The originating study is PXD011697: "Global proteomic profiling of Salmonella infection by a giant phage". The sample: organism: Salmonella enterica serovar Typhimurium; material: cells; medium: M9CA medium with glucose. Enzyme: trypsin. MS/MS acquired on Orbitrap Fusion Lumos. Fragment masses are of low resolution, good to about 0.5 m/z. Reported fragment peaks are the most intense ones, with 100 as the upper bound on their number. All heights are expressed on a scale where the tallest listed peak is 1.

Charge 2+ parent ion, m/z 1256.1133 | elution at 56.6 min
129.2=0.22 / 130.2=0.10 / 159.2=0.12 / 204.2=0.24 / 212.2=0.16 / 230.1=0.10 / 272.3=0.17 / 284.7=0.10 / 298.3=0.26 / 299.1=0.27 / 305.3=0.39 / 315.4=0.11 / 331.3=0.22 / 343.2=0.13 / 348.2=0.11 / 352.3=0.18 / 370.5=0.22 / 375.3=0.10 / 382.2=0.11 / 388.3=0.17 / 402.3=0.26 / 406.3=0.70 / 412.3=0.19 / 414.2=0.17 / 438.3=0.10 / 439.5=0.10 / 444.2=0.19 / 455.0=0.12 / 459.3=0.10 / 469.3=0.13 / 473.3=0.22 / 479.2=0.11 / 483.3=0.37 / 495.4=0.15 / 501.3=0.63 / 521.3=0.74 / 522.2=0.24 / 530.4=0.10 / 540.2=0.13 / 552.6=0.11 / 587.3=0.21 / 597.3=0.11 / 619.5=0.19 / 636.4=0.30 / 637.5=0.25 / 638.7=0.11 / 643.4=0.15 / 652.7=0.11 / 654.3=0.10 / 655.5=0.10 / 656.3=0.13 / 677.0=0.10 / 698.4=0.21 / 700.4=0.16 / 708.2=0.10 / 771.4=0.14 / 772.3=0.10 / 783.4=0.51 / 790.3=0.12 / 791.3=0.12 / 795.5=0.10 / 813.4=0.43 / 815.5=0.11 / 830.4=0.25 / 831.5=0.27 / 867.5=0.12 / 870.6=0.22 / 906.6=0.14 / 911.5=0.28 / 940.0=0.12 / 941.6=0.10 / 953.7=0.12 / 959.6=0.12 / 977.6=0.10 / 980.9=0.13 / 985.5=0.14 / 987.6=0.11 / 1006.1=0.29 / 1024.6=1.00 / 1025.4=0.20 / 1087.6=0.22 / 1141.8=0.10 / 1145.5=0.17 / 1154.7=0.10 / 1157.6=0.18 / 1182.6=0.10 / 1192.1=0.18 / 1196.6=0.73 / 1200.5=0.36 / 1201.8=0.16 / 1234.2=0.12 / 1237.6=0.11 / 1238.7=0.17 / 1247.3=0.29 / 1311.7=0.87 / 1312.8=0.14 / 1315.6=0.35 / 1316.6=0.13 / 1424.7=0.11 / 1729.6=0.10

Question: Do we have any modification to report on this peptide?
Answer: No, none to report.

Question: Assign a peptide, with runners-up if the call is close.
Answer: ASATGLGGTDQKIDGDLKFDDTTGK
Confidence: 0.99

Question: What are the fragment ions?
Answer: y9 (1024.6) | y12 (1311.7) | y5 (521.3) | y11 (1196.6) | y4 (406.3) | b6 (501.3) | y7 (783.4) | b10-18 (813.4) | y3 (305.3) | b6-18 (483.3) | b13 (1200.5) | b14 (1315.6) | y6 (636.4) | y19(2+) (1006.1) | precursor-18(2+) (1247.3) | y8 (911.5) | b10 (831.5) | y2 (204.2) | y5 isotope (522.2) | b4 (331.3) | y1-18 (129.2) | a6 (473.3) | b12 (1087.6) | a8 (587.3) | b9-18 (698.4) | y9 isotope (1025.4) | b5 or y4-18 (388.3) | b3-18 (212.2) | y12 isotope (1312.8) | y12(2+) (656.3) | b14 isotope (1316.6) | b11 (959.6) | b2 (159.2) | y13 (1424.7) | b8-18 (597.3) | a7 (530.4) | y18(2+) (977.6) | y22(2+) (1141.8) | b13-18 (1182.6) | b3 (230.1)

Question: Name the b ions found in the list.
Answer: b2, b3, b4, b6, b10, b11, b12, b13 and b14.

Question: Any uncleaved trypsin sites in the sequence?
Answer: Total missed: 2 (after K12 and K18).